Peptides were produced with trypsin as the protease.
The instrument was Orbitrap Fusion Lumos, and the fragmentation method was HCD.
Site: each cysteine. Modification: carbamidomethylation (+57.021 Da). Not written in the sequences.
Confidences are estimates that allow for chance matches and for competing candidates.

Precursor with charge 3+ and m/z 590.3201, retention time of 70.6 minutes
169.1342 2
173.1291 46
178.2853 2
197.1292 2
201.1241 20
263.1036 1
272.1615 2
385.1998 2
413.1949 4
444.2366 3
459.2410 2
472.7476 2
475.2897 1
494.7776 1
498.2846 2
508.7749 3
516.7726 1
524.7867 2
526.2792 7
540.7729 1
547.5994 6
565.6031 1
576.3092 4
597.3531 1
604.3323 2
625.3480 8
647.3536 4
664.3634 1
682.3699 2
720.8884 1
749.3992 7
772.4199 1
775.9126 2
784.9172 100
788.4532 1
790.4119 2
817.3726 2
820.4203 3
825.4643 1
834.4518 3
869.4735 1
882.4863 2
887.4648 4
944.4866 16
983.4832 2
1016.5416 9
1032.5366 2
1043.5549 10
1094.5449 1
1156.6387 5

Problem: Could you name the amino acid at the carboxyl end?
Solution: Lysine [K].

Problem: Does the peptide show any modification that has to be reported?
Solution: No.

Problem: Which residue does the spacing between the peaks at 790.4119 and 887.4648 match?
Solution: They sit 97.0529 apart, and that matches proline (P) (residue mass 97.0528).

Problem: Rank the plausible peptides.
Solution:
- TVAGFHLVGPWEQTVK, 0.99

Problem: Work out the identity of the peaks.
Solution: y14^2 = 784.9172; a2 = 173.1291; b2 = 201.1241; y8 = 944.4866; y9 = 1043.5549; y13^2 = 749.3992; y10 = 1156.6387; y7 = 887.4648; y11^2 = 647.3536; int(AGFH) = 413.1949; y7^2 = 444.2366; y15^2 = 834.4518; y8^2 = 472.7476; y14-H2O^2 = 775.9126; y5 = 604.3323; y6 = 790.4119; b3 = 272.1615; b9 = 882.4863; b8 = 825.4643; y12^2 = 720.8884; y4 = 475.2897

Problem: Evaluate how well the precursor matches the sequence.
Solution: Theory gives m/z 590.3175; the error is then +4.3 ppm.

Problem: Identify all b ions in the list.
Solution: b2, b3, b8 and b9.

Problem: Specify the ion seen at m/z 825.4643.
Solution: m/z 825.4643 is due to b8, that is, the first 8 residues (TVAGFHLV), charge 1+.